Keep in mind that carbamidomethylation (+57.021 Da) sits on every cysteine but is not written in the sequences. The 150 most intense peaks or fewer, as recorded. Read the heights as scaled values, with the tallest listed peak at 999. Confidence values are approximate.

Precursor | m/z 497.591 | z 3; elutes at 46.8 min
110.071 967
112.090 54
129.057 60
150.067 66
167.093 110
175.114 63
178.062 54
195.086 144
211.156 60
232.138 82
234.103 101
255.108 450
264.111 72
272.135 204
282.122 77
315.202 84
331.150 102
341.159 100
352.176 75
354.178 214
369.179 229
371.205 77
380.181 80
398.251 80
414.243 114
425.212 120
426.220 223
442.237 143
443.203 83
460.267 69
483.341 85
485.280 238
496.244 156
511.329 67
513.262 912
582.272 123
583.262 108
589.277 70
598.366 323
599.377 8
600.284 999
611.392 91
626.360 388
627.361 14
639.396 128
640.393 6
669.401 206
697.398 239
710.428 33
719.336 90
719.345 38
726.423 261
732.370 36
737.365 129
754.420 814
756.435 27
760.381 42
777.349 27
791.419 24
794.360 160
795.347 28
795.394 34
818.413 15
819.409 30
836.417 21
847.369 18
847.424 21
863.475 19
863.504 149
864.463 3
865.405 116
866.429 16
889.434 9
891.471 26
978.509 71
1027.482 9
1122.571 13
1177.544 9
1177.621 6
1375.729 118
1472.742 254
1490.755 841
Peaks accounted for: 232.138 = y(2) +GR; 426.220 = y(4) +GH; 513.262 = y(5) +S; 600.284 = y(6) +S; 369.179 = y(7)++ +H; 794.360 = y(8) +G; 865.405 = y(9) +A; 1375.729 = y(14); 272.135 = b(2) +DR; 371.205 = b(3) +V; 442.237 = b(4) +A; 626.360 = b(6) +AL; 697.398 = b(7) +A; 754.420 = b(8) +G; 891.471 = b(9) +H; 978.509 = b(10) +S; 1122.571 = b(12) +SG; 352.176 = y(3)-NH3; 582.272 = y(6)-H2O; 583.262 = y(6)-NH3; 719.336 = y(7)-H2O; 777.349 = y(8)-NH3; 255.108 = b(2)-NH3; 354.178 = b(3)-NH3; 425.212 = b(4)-NH3; 414.243 = a(4); 598.366 = a(6); 669.401 = a(7); 726.423 = a(8); 1490.755 = precursor; 167.093 = internal GH-CO; 195.086 = internal GH; 398.251 = internal RVAA; 110.071 = imm(H); 627.361 = b(6) 13C
First choice: DRVAALAGHSSGHGR
Est. probability: 99%
Alternative assignments: none in contention
Molecular formula: C60H99N25O20; Explained intensity: 76%; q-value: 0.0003

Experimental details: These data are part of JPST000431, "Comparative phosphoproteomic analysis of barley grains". Recorded for this sample: organism: Hordeum vulgare; material: seed embryo; extract: phosphopeptide enrichment (HAMMOC). Cleavage enzyme: trypsin. For these measurements the instrument was TripleTOF 5600.